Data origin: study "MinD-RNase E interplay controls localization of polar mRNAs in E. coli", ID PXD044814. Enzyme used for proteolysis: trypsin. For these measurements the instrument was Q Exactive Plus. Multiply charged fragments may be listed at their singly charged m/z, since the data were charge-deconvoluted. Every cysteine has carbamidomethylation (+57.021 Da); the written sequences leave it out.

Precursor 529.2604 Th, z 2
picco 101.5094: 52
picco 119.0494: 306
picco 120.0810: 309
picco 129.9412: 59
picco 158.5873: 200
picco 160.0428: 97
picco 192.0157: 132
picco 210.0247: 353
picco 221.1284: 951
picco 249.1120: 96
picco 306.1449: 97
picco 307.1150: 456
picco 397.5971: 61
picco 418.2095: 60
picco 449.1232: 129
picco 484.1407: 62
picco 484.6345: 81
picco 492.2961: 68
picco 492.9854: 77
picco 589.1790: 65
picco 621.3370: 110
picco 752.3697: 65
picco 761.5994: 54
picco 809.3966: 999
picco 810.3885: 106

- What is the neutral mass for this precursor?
  Subtract 1.00728 from the m/z and multiply the result by 2: 1056.506 Da.

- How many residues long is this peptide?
  It contains 9 residues.

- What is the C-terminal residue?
  Arginine, symbol R.

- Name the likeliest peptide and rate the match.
  TFGMEGLFR - 0.99

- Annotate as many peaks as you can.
  imm F at 120.0810, a2+ at 221.1284, b3+ at 306.1449, y4+ at 492.2961, y5+ at 621.3370, y6+ at 752.3697, y7+ at 809.3966